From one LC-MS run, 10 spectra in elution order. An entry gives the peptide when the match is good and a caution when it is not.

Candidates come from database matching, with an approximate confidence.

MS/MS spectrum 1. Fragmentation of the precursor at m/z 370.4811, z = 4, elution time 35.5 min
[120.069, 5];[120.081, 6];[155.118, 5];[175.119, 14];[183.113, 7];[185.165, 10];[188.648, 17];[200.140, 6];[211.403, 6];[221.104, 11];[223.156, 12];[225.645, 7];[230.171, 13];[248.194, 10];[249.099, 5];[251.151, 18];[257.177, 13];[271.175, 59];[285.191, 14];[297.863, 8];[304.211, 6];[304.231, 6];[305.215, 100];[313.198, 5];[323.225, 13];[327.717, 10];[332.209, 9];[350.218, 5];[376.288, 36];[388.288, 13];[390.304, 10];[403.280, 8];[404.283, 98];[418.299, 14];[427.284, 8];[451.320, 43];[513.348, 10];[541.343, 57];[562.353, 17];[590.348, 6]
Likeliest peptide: [+304.2071]-HVISSAQK[+304.2071] with an M+1 precursor [0.40]
Matched peaks: 271.175 b2++, 305.215 intact tag, 327.717 b3++, 451.320 y1, 513.348 a2, 541.343 b2, 562.353 y2-NH3

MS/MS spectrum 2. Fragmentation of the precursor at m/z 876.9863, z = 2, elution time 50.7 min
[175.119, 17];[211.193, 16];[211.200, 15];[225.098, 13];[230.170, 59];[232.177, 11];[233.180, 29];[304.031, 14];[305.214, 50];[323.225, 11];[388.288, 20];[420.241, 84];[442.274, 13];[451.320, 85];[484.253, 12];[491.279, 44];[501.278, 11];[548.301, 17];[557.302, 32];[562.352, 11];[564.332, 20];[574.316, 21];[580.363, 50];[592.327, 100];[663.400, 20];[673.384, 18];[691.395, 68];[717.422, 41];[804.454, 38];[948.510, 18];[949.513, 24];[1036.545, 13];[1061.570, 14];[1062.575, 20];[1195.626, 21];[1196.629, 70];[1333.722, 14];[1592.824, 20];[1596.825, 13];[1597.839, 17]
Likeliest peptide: [+304.2071]-DATVWASHEK[+304.2071] with an M+1 precursor [0.99]
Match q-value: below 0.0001
Matched peaks: 225.098 int SH, 305.214 intact tag, 420.241 b1, 451.320 y1, 491.279 b2, 562.352 y2-H2O, 564.332 a3, 574.316 b3-H2O, 580.363 y2, 592.327 b3, 663.400 a4, 673.384 b4-H2O, 691.395 b4, 717.422 y3, 804.454 y4, 948.510 b6, 949.513 b6 M+1, 1061.570 y6, 1062.575 y6 M+1

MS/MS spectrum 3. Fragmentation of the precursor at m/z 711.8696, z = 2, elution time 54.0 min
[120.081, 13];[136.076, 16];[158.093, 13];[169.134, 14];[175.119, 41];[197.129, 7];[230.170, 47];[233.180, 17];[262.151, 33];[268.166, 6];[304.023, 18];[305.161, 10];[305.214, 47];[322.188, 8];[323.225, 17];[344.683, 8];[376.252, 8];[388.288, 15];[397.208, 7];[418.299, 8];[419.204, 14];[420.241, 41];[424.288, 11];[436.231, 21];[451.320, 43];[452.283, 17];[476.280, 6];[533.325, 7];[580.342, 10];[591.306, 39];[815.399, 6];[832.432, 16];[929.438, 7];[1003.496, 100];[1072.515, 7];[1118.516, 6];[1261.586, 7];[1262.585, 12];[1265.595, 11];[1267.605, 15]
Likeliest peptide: [+304.2071]-N[+0.9840]GNPVAENFR [0.99]
Error: +1.6 ppm
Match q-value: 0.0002
Matched peaks: 120.081 immonium F, 158.093 y1-NH3, 169.134 int PV-CO, 175.119 y1, 197.129 int PV, 268.166 int PVA, 305.161 y2-NH3, 305.214 intact tag, 322.188 y2, 397.208 int PVAE, 419.204 y3-NH3, 420.241 b1, 436.231 y3, 591.306 b3, 815.399 y7-NH3, 832.432 y7, 1003.496 y9

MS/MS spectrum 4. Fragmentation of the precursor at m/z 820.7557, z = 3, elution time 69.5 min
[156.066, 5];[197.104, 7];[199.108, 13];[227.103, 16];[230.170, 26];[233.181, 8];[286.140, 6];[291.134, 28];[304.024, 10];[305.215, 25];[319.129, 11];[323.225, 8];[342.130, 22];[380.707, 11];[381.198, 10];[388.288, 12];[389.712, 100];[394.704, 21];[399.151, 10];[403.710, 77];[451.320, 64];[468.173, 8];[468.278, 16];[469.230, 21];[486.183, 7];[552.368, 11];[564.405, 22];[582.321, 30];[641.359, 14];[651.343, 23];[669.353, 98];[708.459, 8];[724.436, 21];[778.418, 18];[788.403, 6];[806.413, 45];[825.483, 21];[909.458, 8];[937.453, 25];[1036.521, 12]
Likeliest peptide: [+304.2071]-YNSHMVPEDGSLTC[+57.0215]LK[+304.2071] with an M+1 precursor [0.99]
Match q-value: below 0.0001
Matched peaks: 199.108 int PE-CO, 227.103 int PE, 305.215 intact tag, 342.130 int PED, 394.704 b4-H2O++, 399.151 int PEDG, 403.710 b4++, 451.320 y1, 468.278 b1, 469.230 b5++, 486.183 int PEDGS, 564.405 y2, 582.321 b2, 641.359 a3, 651.343 b3-H2O, 669.353 b3, 724.436 y3, 778.418 a4, 788.403 b4-H2O, 806.413 b4, 825.483 y4, 909.458 a5, 937.453 b5, 1036.521 b6

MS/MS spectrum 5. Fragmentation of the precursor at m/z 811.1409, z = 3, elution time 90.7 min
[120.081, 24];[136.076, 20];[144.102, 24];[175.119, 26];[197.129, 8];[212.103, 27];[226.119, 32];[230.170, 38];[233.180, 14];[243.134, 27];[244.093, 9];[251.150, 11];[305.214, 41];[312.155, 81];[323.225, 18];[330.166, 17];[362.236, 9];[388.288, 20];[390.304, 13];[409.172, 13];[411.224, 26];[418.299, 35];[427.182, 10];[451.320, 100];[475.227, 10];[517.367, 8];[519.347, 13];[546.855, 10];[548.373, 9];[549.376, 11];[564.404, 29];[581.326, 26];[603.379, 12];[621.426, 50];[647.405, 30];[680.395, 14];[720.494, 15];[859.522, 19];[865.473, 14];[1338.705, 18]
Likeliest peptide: [+304.2071]-GLGQK[+304.2071]PLYTYLIAGGDR with an M+1 precursor [0.60]; [+304.2071]-LGFEGGQTPFYIRIPK[+304.2071] [0.05]
Another sequence also explains some of the peaks.
Matched peaks under the best match: 136.076 immonium Y, 175.119 y1, 305.214 intact tag, 362.236 b1, 475.227 y5, 546.855 b5++, 1338.705 y12

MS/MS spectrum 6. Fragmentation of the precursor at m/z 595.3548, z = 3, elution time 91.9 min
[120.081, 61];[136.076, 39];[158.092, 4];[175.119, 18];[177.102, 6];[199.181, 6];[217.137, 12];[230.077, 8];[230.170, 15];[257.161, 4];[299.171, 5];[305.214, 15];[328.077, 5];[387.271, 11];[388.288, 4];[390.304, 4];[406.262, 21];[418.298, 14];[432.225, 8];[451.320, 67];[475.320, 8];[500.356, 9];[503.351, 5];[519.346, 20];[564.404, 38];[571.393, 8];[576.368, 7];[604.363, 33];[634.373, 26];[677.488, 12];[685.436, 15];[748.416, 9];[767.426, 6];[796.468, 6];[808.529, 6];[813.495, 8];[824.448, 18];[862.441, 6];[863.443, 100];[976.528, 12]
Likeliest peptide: [+304.2071]-TLDNDIMLIK[+304.2071] [0.99]
Error: +0.8 ppm
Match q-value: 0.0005
Cleavage: one end was not made by the enzyme
Matched peaks: 230.077 int DN, 305.214 intact tag, 406.262 b1, 451.320 y1, 519.346 b2, 564.404 y2, 634.373 b3, 677.488 y3, 748.416 b4, 808.529 y4, 863.443 b5, 976.528 b6

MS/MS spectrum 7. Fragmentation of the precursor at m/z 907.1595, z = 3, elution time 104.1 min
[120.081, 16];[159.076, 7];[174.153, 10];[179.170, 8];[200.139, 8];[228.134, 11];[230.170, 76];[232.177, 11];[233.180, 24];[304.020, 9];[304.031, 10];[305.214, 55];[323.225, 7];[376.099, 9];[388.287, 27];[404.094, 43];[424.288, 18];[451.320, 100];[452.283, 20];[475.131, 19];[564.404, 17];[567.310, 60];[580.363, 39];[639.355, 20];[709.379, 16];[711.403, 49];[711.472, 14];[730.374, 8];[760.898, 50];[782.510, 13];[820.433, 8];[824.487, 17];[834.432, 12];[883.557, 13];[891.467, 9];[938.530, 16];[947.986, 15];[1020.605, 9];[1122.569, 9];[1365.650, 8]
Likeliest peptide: [+304.2071]-FDYK[+304.2071]DQDFLNLMEK[+304.2071] with an M+1 precursor [0.99]
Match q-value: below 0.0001
Matched peaks: 120.081 immonium F, 200.139 int LN-CO, 228.134 int LN, 305.214 intact tag, 424.288 a1, 451.320 y1, 452.283 b1, 567.310 b2, 580.363 y2, 639.355 b5++, 711.403 y3, 730.374 b3, 760.898 b7++, 824.487 y4, 834.432 b8++, 938.530 y5

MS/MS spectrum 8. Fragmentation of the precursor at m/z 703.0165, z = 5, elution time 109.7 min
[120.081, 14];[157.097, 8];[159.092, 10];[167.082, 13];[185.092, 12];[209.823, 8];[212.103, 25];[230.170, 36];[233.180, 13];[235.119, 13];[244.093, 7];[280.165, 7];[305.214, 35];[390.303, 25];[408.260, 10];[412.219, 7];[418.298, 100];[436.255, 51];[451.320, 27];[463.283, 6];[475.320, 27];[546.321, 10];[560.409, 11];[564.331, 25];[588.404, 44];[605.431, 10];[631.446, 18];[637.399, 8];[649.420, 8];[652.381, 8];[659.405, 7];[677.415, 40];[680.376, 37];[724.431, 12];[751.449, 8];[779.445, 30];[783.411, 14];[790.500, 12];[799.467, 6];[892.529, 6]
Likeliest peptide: [+304.2071]-GTTLIPNLSSVLK[+304.2071]DETVWEK[+304.2071]PLR with an M+2 precursor [0.30]; [+304.2071]-GTTLIPN[+0.9840]LSSVLK[+304.2071]DETVWEK[+304.2071]PLR with an M+1 precursor [0.25]
Deamidation and a 13C precursor both add about 1 Da.
Matched peaks under the best match: 159.092 immonium W, 305.214 intact tag, 463.283 b2, 546.321 b3-H2O, 564.331 b3, 649.420 a4, 659.405 b4-H2O, 677.415 b4, 790.500 b5

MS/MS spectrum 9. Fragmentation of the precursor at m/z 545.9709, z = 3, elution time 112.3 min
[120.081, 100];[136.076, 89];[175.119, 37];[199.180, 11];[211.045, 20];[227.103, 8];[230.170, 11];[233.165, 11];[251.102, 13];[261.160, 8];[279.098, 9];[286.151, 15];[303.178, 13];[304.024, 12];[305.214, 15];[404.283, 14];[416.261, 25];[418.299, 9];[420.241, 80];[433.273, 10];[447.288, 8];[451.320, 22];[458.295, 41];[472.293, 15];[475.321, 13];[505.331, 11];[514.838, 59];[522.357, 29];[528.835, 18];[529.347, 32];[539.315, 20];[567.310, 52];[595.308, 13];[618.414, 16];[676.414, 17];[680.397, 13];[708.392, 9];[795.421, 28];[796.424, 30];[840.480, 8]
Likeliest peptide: [+304.2071]-DFIDYFLIQR with an M+2 precursor [0.99]
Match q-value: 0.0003
Matched peaks: 120.081 immonium F, 136.076 immonium Y, 175.119 y1, 233.165 int FI-CO, 251.102 int DY-CO, 261.160 int FI, 279.098 int DY, 286.151 y2-NH3, 303.178 y2, 305.214 intact tag, 416.261 y3, 420.241 b1, 529.347 y4, 539.315 a2, 567.310 b2, 676.414 y5, 680.397 b3, 795.421 b4, 796.424 b4 M+1

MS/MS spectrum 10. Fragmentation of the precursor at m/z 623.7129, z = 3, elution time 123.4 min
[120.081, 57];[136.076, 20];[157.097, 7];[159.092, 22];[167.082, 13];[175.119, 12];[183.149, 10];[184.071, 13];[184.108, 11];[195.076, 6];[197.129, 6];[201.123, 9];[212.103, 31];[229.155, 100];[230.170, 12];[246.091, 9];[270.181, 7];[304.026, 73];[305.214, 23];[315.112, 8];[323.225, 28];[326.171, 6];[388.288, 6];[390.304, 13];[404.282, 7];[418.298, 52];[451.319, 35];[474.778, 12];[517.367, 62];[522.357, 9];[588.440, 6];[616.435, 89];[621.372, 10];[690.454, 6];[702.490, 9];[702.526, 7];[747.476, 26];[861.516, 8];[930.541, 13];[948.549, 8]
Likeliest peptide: [+304.2071]-IVVMNSLVGIVPNPL [0.99]
Error: +2.1 ppm
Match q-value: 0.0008
Cleavage: one end was not made by the enzyme
Matched peaks: 157.097 int VG, 184.108 int PN-CO, 197.129 int VP, 201.123 int SL, 212.103 int PN, 229.155 y2, 246.091 int MN, 270.181 int LVG, 305.214 intact tag, 326.171 y3-NH3, 390.304 a1, 418.298 b1, 517.367 b2, 588.440 a3, 616.435 b3, 747.476 b4, 861.516 b5, 930.541 b6-H2O, 948.549 b6

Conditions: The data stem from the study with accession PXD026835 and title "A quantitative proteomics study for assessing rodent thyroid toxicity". The sample derives from Rattus norvegicus. Sample details: strain: Wistar (RjHan:WI), male; material: liver; fraction: 1. Digestion was done with trypsin. Note that the data were acquired on Q Exactive HF with HCD fragmentation.